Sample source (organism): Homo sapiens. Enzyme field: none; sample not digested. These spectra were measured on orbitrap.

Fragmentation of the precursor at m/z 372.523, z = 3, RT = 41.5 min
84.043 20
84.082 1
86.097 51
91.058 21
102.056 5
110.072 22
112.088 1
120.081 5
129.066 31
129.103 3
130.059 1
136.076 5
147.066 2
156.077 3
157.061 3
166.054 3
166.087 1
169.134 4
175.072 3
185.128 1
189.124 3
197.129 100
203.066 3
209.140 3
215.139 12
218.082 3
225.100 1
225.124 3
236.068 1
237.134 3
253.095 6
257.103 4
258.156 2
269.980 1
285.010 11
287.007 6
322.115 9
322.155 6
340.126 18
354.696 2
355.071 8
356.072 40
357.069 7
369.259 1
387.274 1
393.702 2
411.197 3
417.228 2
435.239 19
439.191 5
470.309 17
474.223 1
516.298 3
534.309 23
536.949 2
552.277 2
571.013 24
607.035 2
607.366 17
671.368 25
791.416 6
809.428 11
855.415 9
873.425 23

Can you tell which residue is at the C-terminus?
M, that is, methionine.

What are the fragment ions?
E-18 immonium at 84.04; L/I immonium at 86.10; a1 at 102.06; H immonium at 110.07; R-17 immonium at 112.09; y1 at 166.05; a2 at 215.14; b2-18 at 225.12; y2-64 at 258.16; int SDH-18 at 322.12; y2 at 322.16; int SDH at 340.13; int VLR at 369.26; y6^2+ at 393.70; y3-18 at 417.23; y3 at 435.24; y4-64 at 470.31; y4-18 at 516.30; y4 at 534.31; y5-64 at 607.37; y5 at 671.37; y7-64 at 809.43; y7-18 at 855.42; y7 at 873.43

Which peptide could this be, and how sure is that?
EISDHVLRM[Oxidation] (almost certain)